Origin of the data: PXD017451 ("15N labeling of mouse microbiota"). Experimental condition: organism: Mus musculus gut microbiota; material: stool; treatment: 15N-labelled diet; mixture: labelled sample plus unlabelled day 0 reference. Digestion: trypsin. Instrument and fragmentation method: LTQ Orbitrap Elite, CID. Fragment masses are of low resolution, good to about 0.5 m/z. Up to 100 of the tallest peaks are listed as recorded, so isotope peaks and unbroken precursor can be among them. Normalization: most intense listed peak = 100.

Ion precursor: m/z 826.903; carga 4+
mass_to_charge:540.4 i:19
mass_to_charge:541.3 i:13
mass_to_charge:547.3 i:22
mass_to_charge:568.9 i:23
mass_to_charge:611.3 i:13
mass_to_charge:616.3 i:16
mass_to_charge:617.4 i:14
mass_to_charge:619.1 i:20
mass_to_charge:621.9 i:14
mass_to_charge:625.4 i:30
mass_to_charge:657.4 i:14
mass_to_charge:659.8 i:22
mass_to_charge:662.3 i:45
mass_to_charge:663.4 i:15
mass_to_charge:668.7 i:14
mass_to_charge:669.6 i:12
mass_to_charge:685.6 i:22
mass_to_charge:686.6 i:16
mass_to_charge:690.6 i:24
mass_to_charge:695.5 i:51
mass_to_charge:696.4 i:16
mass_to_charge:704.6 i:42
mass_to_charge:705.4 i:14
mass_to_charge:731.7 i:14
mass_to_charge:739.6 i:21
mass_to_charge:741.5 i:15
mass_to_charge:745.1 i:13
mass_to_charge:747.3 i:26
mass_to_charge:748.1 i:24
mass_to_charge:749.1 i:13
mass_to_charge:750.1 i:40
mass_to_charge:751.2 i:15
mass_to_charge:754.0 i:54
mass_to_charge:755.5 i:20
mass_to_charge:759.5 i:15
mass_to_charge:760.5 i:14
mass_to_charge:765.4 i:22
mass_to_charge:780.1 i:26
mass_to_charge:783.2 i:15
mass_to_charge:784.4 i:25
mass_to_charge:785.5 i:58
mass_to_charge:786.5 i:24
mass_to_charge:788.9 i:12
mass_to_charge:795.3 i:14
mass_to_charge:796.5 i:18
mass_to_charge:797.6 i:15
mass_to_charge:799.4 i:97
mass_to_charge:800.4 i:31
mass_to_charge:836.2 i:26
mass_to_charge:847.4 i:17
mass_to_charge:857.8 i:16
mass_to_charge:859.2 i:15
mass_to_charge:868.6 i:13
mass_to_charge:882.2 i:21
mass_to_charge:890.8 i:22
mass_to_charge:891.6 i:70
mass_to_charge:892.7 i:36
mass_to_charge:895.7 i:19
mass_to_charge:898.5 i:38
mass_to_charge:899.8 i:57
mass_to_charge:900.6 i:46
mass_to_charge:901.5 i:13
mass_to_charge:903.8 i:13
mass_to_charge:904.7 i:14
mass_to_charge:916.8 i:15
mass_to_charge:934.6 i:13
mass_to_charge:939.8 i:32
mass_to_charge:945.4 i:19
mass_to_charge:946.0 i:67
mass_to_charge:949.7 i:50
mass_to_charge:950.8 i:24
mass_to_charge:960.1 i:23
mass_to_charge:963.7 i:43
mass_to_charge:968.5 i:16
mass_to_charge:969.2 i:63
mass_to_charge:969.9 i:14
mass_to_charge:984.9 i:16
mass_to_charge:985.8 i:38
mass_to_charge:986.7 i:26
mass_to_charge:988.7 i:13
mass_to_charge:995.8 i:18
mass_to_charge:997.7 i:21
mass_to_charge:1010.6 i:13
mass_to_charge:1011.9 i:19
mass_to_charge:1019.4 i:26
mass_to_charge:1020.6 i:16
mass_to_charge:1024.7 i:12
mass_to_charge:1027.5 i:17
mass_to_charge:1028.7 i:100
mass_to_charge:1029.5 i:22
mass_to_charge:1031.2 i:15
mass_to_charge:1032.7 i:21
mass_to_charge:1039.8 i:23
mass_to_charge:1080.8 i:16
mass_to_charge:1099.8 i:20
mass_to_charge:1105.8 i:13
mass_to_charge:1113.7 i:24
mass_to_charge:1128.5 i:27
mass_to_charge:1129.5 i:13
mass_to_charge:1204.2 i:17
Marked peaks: no assignments
Rank 1: not identified